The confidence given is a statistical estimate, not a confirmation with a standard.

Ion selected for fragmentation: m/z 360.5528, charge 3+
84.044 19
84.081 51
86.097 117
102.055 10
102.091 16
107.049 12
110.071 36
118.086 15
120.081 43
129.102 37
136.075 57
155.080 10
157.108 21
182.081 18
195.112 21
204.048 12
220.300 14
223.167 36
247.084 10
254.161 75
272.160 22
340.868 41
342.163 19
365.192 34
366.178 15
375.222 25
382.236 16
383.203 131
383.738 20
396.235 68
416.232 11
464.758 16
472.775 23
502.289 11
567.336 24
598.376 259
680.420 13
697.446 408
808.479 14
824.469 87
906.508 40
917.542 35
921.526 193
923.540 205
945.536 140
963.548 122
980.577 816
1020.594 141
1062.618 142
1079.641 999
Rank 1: RPELRRPGV
Reliability: 0.99
Could also be: none in contention
Precursor mass error: +0.6 ppm
Bond coverage: 5 of 8
Source protein: Methyltransferase-like protein 25B (METTL25B, Q96FB5)
Position in protein: 353-361
Order not shown by the fragments: L4-R6, P7-G8
What each peak is:
  1079.641 prec
  697.446 y6
  923.540 y8
  945.536 b8-NH3
  383.203 b3
  86.097 imm. L/I
  254.161 b2
  396.235 b6-NH3²⁺
  906.508 y8-NH3
  365.192 b3-H2O
  567.336 y5-NH3
  472.775 b8-H2O²⁺
  272.160 y3
  84.044 imm. E-H2O
  118.086 y1
  366.178 b3-NH3
  680.420 y6-NH3
  102.055 imm. E

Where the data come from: The analysed material came from Homo sapiens. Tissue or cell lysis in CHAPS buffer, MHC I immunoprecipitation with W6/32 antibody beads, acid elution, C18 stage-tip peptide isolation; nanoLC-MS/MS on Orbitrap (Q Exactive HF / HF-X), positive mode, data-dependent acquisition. Conditions of this sample: extract: MHC class I immunoprecipitated peptides. Protease digestion: not performed.